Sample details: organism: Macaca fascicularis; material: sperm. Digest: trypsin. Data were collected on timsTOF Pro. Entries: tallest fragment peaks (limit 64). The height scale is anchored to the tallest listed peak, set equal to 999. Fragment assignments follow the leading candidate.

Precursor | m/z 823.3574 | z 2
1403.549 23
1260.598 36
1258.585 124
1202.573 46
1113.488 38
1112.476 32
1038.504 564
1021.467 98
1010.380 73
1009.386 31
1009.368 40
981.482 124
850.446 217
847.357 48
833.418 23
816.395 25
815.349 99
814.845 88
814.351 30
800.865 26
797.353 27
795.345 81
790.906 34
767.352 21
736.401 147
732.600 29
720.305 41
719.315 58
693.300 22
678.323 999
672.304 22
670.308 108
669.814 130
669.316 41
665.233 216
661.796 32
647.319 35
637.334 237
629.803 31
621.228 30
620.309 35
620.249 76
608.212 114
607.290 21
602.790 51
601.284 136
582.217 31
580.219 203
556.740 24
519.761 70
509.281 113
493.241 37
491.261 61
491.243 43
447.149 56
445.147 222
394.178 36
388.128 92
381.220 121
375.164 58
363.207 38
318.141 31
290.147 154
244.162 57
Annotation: [(244.162, "y2"), (381.220, "y3"), (509.281, "y4"), (637.334, "y5"), (736.401, "y6"), (850.446, "y7"), (981.482, "y8"), (491.243, "y8(2+)"), (1038.504, "y9"), (519.761, "y9(2+)"), (601.284, "y10(2+)"), (1258.585, "y11"), (629.803, "y11(2+)"), (678.323, "y12(2+)"), (388.128, "b3"), (445.147, "b4"), (608.212, "b5"), (665.233, "b6"), (1009.386, "b9"), (363.207, "y3-18"), (620.309, "y5-17"), (833.418, "y7-17"), (1021.467, "y9-17"), (669.814, "y12-17(2+)"), (580.219, "a5"), (814.351, "prec-18(2+)"), (814.845, "prec-17(2+)"), (318.141, "int(PGY)"), (375.164, "int(PGYG)"), (394.178, "int(QQH)"), (815.349, "prec-17(2+) iso1")]
Top hit: C[Pyro-carbamidomethyl]FPGYGMNVQQHPK
Match confidence: 75%
Competing matches: other (25%)
Precursor neutral mass: 1644.700 Da